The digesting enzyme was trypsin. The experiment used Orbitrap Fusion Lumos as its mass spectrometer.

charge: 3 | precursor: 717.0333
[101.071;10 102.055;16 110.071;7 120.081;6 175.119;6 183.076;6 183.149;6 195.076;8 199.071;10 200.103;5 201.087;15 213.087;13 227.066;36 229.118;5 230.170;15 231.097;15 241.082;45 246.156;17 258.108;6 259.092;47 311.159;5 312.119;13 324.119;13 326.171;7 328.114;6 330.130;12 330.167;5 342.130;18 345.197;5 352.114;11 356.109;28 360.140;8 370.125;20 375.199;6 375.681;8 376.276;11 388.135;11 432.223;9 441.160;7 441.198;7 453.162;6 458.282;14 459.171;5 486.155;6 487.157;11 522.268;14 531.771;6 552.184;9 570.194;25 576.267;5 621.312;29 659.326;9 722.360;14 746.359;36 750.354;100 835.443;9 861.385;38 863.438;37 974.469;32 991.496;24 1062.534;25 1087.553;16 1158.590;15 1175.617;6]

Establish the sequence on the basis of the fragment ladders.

The 3+ precursor at m/z 717.0333 corresponds to a neutral mass of 2148.078 Da.

Reading from the C-terminal end, the y series starts at water plus a proton (19.018):
y1 175.119: +156.101 = R
y2 246.156: +71.037 = A
y3 375.199: +129.043 = E
y4 522.268: +147.069 = F
y5 659.326: +137.058 = H
y6 746.359: +87.033 = S
y7 861.385: +115.026 = D
y8 974.469: +113.084 = L/I
y9 1087.553: +113.084 = L/I
y10 1158.590: +71.037 = A
Mass difference, last y ion to MH+: 990.50 = a stretch that the mass alone does not identify

b ladder (N-terminus first), start = proton (1.007):
b1 345.197: +344.190 = D with the terminal +229.16
b2 458.282: +113.085 = L/I
b3 621.312: +163.030 = M(+31.99)
b4 750.354: +129.042 = E
b5 863.438: +113.084 = L/I
b6 991.496: +128.058 = Q
b7 1062.534: +71.038 = A
b8 1175.617: +113.083 = L/I

The match is (tmt)-DLM(diox)ELQALIDSHFEAR (calculated mass 2148.072 Da). The masses do not tell L from I, so that choice is not read from the ladders.

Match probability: 0.90
Peak identities: 175.119 y1; 246.156 y2; 375.199 y3; 522.268 y4; 659.326 y5; 330.167 y5²⁺; 746.359 y6; 861.385 y7; 974.469 y8; 1087.553 y9; 1158.590 y10; 345.197 b1; 458.282 b2; 621.312 b3; 750.354 b4; 863.438 b5; 991.496 b6; 1062.534 b7; 1175.617 b8; 722.360 a4; 835.443 a5; 183.076 int. EA-H2O; 200.103 int. QA; 201.087 int. EA; 229.118 int. ID; 101.071 Q immonium; 102.055 E immonium; 110.071 H immonium; 120.081 F immonium; 230.170 cleaved tag